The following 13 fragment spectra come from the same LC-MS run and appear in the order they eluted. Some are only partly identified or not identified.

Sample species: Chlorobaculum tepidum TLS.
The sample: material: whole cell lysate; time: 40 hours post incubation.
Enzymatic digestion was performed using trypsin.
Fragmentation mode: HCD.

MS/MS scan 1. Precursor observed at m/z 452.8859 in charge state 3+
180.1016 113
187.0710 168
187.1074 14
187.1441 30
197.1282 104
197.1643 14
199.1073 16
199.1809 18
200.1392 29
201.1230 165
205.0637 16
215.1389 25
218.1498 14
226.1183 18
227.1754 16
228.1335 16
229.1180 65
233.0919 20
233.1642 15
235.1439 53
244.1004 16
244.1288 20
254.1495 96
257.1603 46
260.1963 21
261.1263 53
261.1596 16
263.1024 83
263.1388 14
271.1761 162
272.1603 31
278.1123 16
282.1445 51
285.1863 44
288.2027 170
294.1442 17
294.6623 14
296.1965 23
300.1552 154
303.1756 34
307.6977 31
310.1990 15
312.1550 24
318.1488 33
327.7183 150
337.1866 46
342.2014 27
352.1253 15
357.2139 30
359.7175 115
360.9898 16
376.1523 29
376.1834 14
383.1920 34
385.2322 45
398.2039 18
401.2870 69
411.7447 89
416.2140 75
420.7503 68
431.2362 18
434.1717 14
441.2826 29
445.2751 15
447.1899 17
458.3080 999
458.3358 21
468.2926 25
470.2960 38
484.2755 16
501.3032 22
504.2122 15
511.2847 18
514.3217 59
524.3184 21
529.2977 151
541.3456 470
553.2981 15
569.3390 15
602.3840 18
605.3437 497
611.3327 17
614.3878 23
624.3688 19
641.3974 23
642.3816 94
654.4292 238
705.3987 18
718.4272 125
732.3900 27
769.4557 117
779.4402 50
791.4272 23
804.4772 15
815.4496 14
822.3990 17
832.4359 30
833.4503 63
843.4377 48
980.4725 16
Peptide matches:
1. VYNSAFM[+15.9949]HMLK (55%)
2. VYNSAFMHM[+15.9949]LK (35%)
Source protein: Alpha-amylase family protein (CT0304, Q8KFM2)
Taxon: Chlorobaculum tepidum
Fragment annotation under the best match: 260.20 (y2 +LK), 822.40 (y6), 980.47 (y8 +SA), 263.14 (b2 +VY), 611.33 (y5-CH4SO), 447.19 (b4-NH3), 235.14 (a2)
Likely co-fragmented peptide: ADLM[+15.9949]GIIR [z=2] - 187.07 (b2), 288.20 (y2), 300.16 (b3), 401.29 (y3), 458.31 (y4), 504.21 (b5), 605.34 (y5), 718.43 (y6), 833.45 (y7)

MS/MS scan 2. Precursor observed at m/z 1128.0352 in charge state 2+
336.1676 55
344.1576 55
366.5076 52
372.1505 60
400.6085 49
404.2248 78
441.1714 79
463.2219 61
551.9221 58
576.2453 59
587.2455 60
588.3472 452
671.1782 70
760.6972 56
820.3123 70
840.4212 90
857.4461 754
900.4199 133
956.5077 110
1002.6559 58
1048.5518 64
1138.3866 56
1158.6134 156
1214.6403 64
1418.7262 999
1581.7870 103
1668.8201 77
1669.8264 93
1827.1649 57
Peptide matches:
1. TNQNESYPYTTVPGDALQTR (90%)
Mass error: +2.5 ppm
Intensity explained: 80%
Source protein: Peptidase, M16 family (CT1548, Q8KC77)
Taxon: Chlorobaculum tepidum
Fragment annotation: 404.22 (y3 +QTR), 588.35 (y5 +AL), 857.45 (y8 +PGD), 956.51 (y9 +V), 1158.61 (y11 +TT), 1418.73 (y13 +PY), 1581.79 (y14 +Y), 1668.82 (y15 +S), 344.16 (b3 +TNQ), 587.25 (b5 +NE), 840.42 (y8-NH3), 441.17 (b4-NH3), 820.31 (b7-NH3), 372.15 (int. QNE), 463.22 (int. PYTT), 1669.83 (y15 M+1)

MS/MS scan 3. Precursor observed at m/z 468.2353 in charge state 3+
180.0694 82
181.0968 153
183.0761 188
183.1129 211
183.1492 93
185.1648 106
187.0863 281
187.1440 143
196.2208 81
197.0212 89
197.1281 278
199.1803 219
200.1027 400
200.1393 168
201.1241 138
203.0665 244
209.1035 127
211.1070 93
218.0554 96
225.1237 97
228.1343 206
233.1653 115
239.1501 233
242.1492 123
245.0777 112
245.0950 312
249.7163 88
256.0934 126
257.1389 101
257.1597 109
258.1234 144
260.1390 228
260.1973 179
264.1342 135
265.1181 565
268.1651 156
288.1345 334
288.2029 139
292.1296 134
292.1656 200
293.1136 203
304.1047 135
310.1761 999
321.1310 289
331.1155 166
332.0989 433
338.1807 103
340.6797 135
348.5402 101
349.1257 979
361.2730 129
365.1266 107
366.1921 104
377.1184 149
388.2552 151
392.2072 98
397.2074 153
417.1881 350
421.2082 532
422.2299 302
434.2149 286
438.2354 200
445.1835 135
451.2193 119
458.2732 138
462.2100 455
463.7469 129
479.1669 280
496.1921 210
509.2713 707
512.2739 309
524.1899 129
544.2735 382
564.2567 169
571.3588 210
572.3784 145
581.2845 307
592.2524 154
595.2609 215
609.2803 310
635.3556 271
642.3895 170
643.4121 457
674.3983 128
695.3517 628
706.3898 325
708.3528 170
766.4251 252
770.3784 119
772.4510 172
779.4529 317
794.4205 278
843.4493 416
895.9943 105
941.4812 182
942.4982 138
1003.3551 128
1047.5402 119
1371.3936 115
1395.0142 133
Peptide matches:
1. SDIPM[+15.9949]HALSM[+15.9949]LR (90%)
Mass error: +6.8 ppm
Intensity explained: 14%
Source protein: Aconitate hydratase B (acn, Q8KEY9)
Taxon: Chlorobaculum tepidum
Fragment annotation: 288.20 (y2 +LR), 635.36 (y5 +LSM[+15.9949]), 706.39 (y6 +A), 843.45 (y7 +H), 422.23 (y7²⁺), 544.27 (y9²⁺ +PM[+15.9949]), 203.07 (b2 +SD), 458.27 (y4-CH4SO), 571.36 (y5-CH4SO), 642.39 (y6-CH4SO), 779.45 (y7-CH4SO), 512.27 (y9-CH4SO²⁺)

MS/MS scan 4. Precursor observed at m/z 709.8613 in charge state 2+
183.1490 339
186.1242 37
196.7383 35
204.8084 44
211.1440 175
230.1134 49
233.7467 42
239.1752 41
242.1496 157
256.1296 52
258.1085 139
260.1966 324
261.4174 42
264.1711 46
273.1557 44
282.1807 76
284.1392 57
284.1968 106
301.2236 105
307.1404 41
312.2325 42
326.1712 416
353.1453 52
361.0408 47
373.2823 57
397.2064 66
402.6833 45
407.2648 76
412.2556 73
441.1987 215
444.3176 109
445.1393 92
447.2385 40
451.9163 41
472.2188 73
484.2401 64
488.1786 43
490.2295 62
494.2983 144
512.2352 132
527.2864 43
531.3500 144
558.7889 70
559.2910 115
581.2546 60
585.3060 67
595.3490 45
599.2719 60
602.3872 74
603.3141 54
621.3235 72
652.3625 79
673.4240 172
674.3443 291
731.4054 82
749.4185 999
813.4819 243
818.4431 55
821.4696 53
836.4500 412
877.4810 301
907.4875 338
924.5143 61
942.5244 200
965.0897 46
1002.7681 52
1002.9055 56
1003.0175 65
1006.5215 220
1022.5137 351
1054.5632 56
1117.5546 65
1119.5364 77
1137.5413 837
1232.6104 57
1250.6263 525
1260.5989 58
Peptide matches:
1. APLDDASPGTSFLK (99%)
Mass error: -0.6 ppm
Intensity explained: 61%
Source protein: UDP-3-O-acylglucosamine N-acyltransferase (lpxD, Q8KCQ3)
Taxon: Chlorobaculum tepidum
Fragment annotation: 260.20 (y2 +LK), 407.26 (y3 +F), 494.30 (y4 +S), 595.35 (y5 +T), 652.36 (y6 +G), 749.42 (y7 +P), 836.45 (y8 +S), 907.49 (y9 +A), 1022.51 (y10 +D), 1137.54 (y11 +D), 1250.63 (y12 +L), 674.34 (y13²⁺ +P), 282.18 (b3 +APL), 397.21 (b4 +D), 512.24 (b5 +D), 731.41 (y7-H2O), 818.44 (y8-H2O), 1119.54 (y11-H2O), 1232.61 (y12-H2O), 264.17 (b3-H2O), 484.24 (a5), 183.15 (int. PL-CO), 211.14 (int. PL), 256.13 (int. ASP), 326.17 (int. PLD), 441.20 (int. PLDD), 490.23 (int. PGTSF), 603.31 (int. PGTSFL)
Likely co-fragmented peptide: LGLQEGM[+15.9949]AASAIIK [z=2] - 284.20 (b3), 373.28 (y3), 412.26 (b4), 444.32 (y4), 531.35 (y5), 602.39 (y6), 673.42 (y7), 877.48 (y9), 1006.52 (y10)

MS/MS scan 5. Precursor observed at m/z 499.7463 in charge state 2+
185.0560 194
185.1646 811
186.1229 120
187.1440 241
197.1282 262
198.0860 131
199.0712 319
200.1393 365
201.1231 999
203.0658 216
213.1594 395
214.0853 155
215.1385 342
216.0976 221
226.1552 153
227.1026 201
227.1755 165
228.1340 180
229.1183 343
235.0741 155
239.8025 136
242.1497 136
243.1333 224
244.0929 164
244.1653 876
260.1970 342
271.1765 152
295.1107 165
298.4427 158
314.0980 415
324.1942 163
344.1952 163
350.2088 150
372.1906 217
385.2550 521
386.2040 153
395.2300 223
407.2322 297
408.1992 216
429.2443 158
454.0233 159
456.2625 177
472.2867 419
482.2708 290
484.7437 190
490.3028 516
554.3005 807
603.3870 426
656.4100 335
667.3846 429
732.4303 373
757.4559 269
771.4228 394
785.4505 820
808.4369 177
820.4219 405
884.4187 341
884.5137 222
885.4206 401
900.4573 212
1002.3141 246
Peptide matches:
1. DSELFM[+15.9949]LK (90%)
Mass error: -1.0 ppm
Intensity explained: 22%
Source protein: TPR domain protein (CT1629, Q8KC01)
Taxon: Chlorobaculum tepidum
Fragment annotation: 260.20 (y2 +LK), 407.23 (y3 +M[+15.9949]), 554.30 (y4 +F), 667.38 (y5 +L), 203.07 (b2 +DS), 490.30 (y4-CH4SO), 603.39 (y5-CH4SO), 732.43 (y6-CH4SO), 185.06 (b2-H2O), 314.10 (b3-H2O)

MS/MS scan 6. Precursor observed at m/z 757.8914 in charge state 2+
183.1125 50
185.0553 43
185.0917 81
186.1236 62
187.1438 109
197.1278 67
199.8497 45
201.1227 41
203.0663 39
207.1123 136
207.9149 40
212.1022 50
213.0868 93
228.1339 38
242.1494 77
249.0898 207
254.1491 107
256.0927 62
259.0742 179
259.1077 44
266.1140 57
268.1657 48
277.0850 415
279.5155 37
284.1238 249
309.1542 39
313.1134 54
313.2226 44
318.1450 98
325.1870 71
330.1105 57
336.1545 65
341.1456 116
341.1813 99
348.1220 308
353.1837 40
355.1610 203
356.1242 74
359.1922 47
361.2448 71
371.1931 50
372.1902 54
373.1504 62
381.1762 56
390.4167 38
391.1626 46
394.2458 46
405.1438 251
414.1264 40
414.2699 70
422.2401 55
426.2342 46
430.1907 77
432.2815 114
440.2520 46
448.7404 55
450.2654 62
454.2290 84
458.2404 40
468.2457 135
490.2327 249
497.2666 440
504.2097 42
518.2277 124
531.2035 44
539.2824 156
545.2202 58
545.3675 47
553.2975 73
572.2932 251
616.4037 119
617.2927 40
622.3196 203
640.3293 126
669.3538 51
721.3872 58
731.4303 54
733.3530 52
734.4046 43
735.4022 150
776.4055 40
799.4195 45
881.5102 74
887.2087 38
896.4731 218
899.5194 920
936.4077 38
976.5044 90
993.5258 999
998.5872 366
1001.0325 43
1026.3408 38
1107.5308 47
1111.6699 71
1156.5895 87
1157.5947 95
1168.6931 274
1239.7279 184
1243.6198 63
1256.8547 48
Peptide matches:
1. GTLSYPPNLPGWGR (90%)
Mass error: +0.3 ppm
Intensity explained: 27%
Source protein: Glucokinase, putative (CT2007, Q8KAZ1)
Taxon: Chlorobaculum tepidum
Fragment annotation: 572.29 (y5), 799.42 (y7 +NL), 896.47 (y8 +P), 448.74 (y8²⁺), 993.53 (y9 +P), 497.27 (y9²⁺), 1156.59 (y10 +Y), 1243.62 (y11 +S), 622.32 (y11²⁺), 359.19 (b4), 976.50 (y9-NH3), 254.15 (b3-H2O), 341.18 (b4-H2O), 268.17 (int. LPG), 309.15 (int. PPN), 325.19 (int. PNL), 422.24 (int. PPNL), 1157.59 (y10 M+1)
Likely co-fragmented peptide: M[+15.9949]EAGIVPADALATIK [z=2] - 277.09 (b2), 348.12 (b3), 361.24 (y3), 405.14 (b4), 432.28 (y4), 518.23 (b5), 545.37 (y5), 616.40 (y6), 617.29 (b6), 731.43 (y7), 899.52 (y9), 998.59 (y10), 1111.67 (y11), 1168.69 (y12), 1239.73 (y13)

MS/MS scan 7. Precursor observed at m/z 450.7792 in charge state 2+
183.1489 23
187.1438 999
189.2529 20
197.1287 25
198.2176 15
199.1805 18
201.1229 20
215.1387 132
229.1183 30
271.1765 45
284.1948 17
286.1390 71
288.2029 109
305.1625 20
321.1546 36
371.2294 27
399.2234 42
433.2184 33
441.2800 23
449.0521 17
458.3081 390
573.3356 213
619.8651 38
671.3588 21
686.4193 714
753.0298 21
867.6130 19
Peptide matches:
1. TILDGLLR (99%)
Mass error: -0.2 ppm
Intensity explained: 90%
Source protein: Uncharacterized protein (CT0680, Q8KEK8)
Taxon: Chlorobaculum tepidum
Fragment annotation: 288.20 (y2 +LR), 458.31 (y4 +GL), 573.34 (y5 +D), 686.42 (y6 +L), 215.14 (b2 +TI), 271.18 (y2-NH3), 441.28 (y4-NH3), 197.13 (b2-H2O), 187.14 (a2), 201.12 (int. LD-CO), 229.12 (int. LD), 284.19 (int. GLL), 286.14 (int. LDG), 399.22 (int. ILDG)

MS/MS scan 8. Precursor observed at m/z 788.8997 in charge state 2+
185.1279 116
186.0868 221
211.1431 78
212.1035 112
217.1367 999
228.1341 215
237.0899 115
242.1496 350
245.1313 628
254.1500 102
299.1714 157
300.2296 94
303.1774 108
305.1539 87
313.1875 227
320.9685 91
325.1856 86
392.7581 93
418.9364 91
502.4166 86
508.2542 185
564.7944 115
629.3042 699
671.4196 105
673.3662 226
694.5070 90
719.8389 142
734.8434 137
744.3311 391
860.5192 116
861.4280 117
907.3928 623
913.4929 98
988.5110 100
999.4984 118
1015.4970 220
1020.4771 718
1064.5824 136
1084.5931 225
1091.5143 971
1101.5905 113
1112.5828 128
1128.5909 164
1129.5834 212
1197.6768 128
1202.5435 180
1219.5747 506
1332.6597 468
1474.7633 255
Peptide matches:
1. MILQALYDYYQR (90%)
Mass error: +5.9 ppm
Intensity explained: 59%
Source protein: CRISPR-associated protein, CT1133 family (CT1133, Q8KDC1)
Taxon: Chlorobaculum tepidum
Fragment annotation: 303.18 (y2 +QR), 629.30 (y4 +YY), 744.33 (y5 +D), 907.39 (y6 +Y), 1020.48 (y7 +L), 1091.51 (y8 +A), 1219.57 (y9 +Q), 1332.66 (y10 +L), 245.13 (b2 +MI), 1202.54 (y9-NH3), 217.14 (a2), 185.13 (int. AL), 242.15 (int. LQ), 313.19 (int. LQA)

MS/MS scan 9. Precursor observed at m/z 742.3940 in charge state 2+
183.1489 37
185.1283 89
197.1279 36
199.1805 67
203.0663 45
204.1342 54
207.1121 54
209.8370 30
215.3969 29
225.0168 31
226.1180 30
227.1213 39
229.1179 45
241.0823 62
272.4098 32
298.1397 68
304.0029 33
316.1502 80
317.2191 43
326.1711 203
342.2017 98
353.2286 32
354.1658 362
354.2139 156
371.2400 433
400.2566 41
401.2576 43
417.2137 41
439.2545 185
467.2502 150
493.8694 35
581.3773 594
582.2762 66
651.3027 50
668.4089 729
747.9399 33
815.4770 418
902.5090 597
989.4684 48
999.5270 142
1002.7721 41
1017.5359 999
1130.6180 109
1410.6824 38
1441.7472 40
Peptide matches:
1. [-17.0265]-QEIIDSFSPLPVR (99%)
Mass error: +1.1 ppm
Intensity explained: 86%
Source protein: arsenite-transporting ATPase (CT2070, Q8KAT5)
Taxon: Chlorobaculum tepidum
Fragment annotation: 371.24 (y3 +PVR), 581.38 (y5 +PL), 668.41 (y6 +S), 815.48 (y7 +F), 902.51 (y8 +S), 1017.54 (y9 +D), 1130.62 (y10 +I), 241.08 (b2 +[-17.0265]-QE), 354.17 (b3 +I), 467.25 (b4 +I), 582.28 (b5 +D), 353.23 (y3-H2O), 354.21 (y3-NH3), 999.53 (y9-H2O), 651.30 (b6-H2O), 326.17 (a3), 439.25 (a4), 197.13 (int. PV), 203.07 (int. DS), 229.12 (int. ID), 298.14 (int. IDS-H2O), 316.15 (int. IDS), 342.20 (int. IID)

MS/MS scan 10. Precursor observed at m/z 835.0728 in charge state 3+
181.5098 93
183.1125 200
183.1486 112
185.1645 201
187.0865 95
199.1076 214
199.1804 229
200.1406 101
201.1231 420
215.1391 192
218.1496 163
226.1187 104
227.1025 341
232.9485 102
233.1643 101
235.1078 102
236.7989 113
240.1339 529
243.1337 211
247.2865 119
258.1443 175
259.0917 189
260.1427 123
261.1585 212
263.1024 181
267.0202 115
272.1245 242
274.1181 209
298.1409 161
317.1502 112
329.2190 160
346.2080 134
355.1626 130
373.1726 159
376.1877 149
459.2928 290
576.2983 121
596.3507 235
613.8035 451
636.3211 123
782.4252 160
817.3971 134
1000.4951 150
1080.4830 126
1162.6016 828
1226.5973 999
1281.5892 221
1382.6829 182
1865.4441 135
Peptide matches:
1. VTGVDFLEEMGVPEAM[+15.9949]WHLQAK (90%)
Mass error: +1.7 ppm
Intensity explained: 55%
Source protein: Fumarate hydratase class I (fumA, Q8KE57)
Taxon: Chlorobaculum tepidum
Fragment annotation: 218.15 (y2 +AK), 346.21 (y3 +Q), 459.29 (y4 +L), 596.35 (y5 +H), 782.43 (y6 +W), 1000.50 (y8 +AM[+15.9949]), 1226.60 (y10 +PE), 613.80 (y10²⁺), 1382.68 (y12 +GV), 201.12 (b2 +VT), 258.14 (b3 +G), 200.14 (y2-H2O), 1162.60 (y10-CH4SO), 183.11 (b2-H2O), 240.13 (b3-H2O), 272.12 (int. GVD), 298.14 (int. PEA), 373.17 (int. TGVD), 376.19 (int. DFL)

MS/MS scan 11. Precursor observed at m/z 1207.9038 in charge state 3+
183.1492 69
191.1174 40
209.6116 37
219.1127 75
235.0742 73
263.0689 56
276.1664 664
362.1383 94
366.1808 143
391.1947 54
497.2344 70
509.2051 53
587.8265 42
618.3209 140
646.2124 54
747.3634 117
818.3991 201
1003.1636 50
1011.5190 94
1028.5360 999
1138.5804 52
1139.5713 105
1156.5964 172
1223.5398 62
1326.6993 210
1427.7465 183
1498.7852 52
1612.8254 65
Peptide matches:
1. AFFVM[+15.9949]DPDGNLIEFYSM[+15.9949]NATGLQPLAENIDTR (90%)
Mass error: +2.5 ppm
Intensity explained: 94%
Source protein: Glutathione S-transferase, fosfomycin resistance protein, putative (CT0249, Q8KFS3)
Taxon: Chlorobaculum tepidum
Fragment annotation: 276.17 (y2 +TR), 391.19 (y3 +D), 618.32 (y5 +NI), 747.36 (y6 +E), 818.40 (y7 +A), 1028.54 (y9 +PL), 1156.60 (y10 +Q), 1326.70 (y12 +GL), 1427.75 (y13 +T), 1498.79 (y14 +A), 1612.83 (y15 +N), 219.11 (b2 +AF), 366.18 (b3 +F), 1223.54 (b11), 1011.52 (y9-NH3), 1138.58 (y10-H2O), 1139.57 (y10-NH3), 191.12 (a2), 235.07 (int. SM[+15.9949]), 263.07 (int. M[+15.9949]D), 362.14 (int. VM[+15.9949]D), 497.23 (int. PDGNL), 509.21 (int. FVM[+15.9949]D)

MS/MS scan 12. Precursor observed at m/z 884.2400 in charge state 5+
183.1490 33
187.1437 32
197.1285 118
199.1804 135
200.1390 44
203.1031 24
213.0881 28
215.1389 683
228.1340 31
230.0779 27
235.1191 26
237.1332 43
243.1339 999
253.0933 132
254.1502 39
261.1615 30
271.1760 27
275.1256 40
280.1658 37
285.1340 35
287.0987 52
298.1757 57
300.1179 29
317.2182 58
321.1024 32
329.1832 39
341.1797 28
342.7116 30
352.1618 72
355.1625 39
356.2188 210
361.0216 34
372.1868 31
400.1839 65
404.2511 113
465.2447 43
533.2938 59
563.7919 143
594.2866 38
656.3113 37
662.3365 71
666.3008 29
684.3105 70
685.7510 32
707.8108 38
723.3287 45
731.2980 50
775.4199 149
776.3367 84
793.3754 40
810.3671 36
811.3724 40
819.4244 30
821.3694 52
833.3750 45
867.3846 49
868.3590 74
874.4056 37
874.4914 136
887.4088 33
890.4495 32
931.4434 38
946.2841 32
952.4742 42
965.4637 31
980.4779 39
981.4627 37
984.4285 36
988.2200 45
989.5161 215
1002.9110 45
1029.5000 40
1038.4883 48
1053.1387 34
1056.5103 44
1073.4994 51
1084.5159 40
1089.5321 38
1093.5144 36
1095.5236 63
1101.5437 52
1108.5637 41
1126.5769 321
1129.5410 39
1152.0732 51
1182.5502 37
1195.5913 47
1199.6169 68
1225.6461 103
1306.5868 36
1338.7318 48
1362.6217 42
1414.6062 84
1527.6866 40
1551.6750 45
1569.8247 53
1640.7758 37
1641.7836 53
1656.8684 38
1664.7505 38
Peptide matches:
1. LELIGDNIFHHYVESDHPVTLNSMSTELVHDVLEESGIK (90%)
Mass error: +1.2 ppm
Intensity explained: 61%
Source protein: Transcriptional regulator (CT1571, Q8KC55)
Taxon: Chlorobaculum tepidum
Fragment annotation: 317.22 (y3 +GIK), 404.25 (y4 +S), 533.29 (y5 +E), 662.34 (y6 +E), 775.42 (y7 +L), 874.49 (y8 +V), 989.52 (y9 +D), 1126.58 (y10 +H), 563.79 (y10²⁺), 1225.65 (y11 +V), 1338.73 (y12 +L), 1101.54 (y20²⁺), 1199.62 (y22²⁺ +PV), 243.13 (b2 +LE), 356.22 (b3 +L), 819.42 (y15-H2O²⁺), 215.14 (a2), 197.13 (int. PV), 200.14 (int. NI-CO), 228.13 (int. NI), 230.08 (int. DN), 235.12 (int. HP), 237.13 (int. VH), 253.09 (int. DH), 261.16 (int. IF), 275.13 (int. HH), 280.17 (int. PVT-H2O), 285.13 (int. FH), 287.10 (int. GDN), 298.18 (int. PVT), 329.18 (int. TLN), 352.16 (int. VHD), 400.18 (int. IGDN), 465.24 (int. LVHD)

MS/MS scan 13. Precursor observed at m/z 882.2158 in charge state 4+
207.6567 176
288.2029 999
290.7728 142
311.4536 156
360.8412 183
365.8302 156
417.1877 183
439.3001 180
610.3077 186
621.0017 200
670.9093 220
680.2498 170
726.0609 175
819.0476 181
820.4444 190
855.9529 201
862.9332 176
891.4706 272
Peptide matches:
1. MLDHLFQQKFETLLAAANITINGNRPWDIR (60%)
Fragment annotation: 288.20 (y2 +IR), 820.44 (y14²⁺), 855.95 (y15²⁺ +A), 891.47 (y16²⁺ +A), 610.31 (b5)